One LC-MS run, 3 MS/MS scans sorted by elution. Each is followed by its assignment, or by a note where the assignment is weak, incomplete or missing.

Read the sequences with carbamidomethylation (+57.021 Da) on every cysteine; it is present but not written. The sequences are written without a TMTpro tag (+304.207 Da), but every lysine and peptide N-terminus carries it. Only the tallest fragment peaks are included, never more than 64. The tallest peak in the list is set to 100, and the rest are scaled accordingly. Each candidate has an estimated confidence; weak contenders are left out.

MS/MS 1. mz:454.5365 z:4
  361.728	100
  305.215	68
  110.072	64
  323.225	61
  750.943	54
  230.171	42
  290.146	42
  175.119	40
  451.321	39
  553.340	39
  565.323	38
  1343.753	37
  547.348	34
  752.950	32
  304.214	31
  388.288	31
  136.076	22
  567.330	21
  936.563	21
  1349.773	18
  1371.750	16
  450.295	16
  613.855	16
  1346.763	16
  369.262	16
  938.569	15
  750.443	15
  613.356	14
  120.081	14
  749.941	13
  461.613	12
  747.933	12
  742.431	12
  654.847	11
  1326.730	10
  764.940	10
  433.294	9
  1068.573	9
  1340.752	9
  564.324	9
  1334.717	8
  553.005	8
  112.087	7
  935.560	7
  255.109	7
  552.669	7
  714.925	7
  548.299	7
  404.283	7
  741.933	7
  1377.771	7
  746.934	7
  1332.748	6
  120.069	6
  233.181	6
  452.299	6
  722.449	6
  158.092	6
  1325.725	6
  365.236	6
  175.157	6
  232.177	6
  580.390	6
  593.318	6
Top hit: KQIDDRK
Confidence: leaning
Precursor neutral mass: 1814.117 Da
Peak labels: 112.087 imm. R-NH3, 304.214 y2++, 305.215 cleaved tag, 361.728 y3++, 369.262 b1++, 433.294 b2++, 451.321 y1+, 547.348 b4++, 722.449 y3+

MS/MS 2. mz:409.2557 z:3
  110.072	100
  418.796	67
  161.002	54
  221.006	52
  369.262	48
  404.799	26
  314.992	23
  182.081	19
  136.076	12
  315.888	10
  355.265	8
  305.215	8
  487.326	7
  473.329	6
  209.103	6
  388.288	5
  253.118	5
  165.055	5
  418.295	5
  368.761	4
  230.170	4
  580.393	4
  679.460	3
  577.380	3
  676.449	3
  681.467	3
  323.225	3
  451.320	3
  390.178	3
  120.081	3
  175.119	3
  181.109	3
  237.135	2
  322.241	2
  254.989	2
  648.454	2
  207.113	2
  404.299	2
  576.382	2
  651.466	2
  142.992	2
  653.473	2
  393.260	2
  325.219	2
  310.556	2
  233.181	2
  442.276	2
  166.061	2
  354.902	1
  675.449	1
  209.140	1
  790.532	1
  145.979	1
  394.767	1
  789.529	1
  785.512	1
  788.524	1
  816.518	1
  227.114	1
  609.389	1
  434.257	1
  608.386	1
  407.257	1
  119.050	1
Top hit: no reliable match
Precursor neutral mass: 1224.745 Da

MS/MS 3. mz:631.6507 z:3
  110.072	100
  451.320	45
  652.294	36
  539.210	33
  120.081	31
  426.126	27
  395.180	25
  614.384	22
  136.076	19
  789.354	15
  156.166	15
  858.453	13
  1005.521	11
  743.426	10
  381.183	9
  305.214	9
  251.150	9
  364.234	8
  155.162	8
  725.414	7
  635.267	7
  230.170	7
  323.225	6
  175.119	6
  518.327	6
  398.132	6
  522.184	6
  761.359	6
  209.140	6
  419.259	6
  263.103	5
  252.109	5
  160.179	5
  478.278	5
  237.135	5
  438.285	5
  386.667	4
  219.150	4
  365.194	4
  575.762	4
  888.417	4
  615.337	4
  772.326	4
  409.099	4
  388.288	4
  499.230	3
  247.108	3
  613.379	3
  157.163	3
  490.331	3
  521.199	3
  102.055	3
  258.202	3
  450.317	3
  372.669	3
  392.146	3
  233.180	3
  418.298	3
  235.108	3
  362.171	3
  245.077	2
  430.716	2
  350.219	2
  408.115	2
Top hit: none found
Precursor neutral mass: 1891.930 Da

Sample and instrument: Experimental condition: organism: Homo sapiens; influenza A virus; strain: A549; material: cells; fraction: F14. Proteolysis was carried out with trypsin. Fragmented by HCD.